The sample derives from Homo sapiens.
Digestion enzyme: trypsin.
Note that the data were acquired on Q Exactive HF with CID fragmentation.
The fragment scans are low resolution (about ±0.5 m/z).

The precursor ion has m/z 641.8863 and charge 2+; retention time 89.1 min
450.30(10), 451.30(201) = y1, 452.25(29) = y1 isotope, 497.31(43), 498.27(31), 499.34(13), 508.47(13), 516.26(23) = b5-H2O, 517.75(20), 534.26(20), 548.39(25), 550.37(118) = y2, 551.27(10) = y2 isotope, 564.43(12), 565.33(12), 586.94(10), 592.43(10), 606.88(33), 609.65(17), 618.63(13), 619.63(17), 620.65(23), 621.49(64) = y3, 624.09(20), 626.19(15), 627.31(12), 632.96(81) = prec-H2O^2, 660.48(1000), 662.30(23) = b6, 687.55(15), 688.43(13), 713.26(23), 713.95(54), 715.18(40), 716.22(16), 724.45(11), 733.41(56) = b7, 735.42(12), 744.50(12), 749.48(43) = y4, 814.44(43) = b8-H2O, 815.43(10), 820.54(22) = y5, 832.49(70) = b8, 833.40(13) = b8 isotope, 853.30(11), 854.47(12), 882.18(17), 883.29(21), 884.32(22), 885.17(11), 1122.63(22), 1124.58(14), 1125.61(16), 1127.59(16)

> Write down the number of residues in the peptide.
It has 9 residues.

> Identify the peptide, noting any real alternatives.
TFTLAQAVK(tmtpro) - 99%